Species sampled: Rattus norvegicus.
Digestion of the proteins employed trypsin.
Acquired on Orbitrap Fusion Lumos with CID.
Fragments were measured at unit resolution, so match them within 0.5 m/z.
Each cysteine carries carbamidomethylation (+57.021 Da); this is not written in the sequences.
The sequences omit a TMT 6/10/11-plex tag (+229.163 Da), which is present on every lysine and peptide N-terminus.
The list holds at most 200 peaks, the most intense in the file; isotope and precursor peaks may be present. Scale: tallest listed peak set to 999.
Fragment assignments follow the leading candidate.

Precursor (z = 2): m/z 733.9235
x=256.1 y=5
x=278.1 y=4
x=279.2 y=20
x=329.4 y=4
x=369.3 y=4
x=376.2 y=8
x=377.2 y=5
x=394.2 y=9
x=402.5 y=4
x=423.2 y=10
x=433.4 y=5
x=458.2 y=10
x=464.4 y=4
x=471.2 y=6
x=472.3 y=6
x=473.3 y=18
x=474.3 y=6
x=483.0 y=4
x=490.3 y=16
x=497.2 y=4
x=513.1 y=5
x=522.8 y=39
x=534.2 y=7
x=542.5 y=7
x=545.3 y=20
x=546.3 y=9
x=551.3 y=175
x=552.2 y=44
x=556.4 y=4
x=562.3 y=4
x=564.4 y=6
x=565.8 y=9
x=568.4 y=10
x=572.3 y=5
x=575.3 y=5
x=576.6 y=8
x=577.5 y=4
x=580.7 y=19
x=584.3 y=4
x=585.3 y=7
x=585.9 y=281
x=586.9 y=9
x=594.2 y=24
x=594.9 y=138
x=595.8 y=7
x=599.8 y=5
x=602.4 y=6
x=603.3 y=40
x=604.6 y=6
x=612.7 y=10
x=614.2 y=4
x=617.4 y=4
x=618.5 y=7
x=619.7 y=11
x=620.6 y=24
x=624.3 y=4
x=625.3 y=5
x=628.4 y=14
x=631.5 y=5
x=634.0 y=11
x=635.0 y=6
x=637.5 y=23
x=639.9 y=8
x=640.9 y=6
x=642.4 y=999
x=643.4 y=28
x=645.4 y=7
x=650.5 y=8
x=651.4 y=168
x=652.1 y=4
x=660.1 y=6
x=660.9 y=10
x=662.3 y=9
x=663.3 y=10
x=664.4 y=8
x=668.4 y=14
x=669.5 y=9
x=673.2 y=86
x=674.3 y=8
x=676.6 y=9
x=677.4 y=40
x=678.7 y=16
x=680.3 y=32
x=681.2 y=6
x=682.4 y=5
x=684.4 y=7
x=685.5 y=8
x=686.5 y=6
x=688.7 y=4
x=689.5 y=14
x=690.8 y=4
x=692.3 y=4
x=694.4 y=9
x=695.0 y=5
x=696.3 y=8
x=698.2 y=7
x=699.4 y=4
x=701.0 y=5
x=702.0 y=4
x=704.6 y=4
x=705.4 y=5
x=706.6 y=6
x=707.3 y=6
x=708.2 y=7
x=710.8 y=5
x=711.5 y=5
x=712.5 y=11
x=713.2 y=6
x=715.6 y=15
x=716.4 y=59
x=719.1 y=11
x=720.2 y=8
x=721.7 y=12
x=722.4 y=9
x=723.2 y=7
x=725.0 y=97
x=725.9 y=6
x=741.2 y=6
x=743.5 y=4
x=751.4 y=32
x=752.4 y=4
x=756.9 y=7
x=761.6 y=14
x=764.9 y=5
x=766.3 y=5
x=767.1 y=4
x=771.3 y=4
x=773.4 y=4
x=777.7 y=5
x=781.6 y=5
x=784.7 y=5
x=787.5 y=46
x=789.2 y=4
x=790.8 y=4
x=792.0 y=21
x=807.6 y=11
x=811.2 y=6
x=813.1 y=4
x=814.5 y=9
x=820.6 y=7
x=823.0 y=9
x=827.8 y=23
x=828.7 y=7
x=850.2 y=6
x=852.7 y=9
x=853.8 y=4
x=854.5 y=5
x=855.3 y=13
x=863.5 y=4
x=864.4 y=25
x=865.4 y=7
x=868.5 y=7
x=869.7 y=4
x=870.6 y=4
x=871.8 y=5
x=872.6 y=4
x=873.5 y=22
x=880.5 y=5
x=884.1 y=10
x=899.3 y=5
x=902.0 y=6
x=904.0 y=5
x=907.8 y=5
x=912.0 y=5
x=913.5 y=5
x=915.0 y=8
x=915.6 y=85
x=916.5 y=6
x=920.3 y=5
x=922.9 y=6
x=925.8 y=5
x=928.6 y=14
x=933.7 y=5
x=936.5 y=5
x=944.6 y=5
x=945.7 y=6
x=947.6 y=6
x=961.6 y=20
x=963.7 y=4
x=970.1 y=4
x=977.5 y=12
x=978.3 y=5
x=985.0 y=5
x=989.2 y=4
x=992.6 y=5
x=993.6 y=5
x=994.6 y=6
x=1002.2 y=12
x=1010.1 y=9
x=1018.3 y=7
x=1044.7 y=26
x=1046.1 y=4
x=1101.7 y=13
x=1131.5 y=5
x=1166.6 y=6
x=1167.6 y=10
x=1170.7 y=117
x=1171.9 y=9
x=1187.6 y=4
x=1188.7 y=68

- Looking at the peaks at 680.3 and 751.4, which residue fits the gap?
  The match is alanine (A): gap 71.1, residue mass 71.0.

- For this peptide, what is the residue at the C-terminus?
  Phenylalanine, symbol F.

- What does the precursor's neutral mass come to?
  With 1.00728 as the proton mass, (m/z − 1.00728) × 2 = 1465.832 Da.

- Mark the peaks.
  [(1170.7, "b(9)-H2O"), (725.0, "parent-H2O++"), (915.6, "b(6)"), (1188.7, "b(9)"), (716.4, "b(4)"), (787.5, "b(5)"), (603.3, "b(3)"), (751.4, "y(7)"), (680.3, "y(6)"), (1044.7, "b(7)"), (864.4, "y(8)"), (1171.9, "b(9)-H2O iso1"), (865.4, "y(8) iso1"), (916.5, "b(6) iso1"), (681.2, "y(6) iso1"), (752.4, "y(7) iso1")]

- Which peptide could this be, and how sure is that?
  FIILAQEGSLF
Reliability: almost certain, 99%
Close rivals: none in contention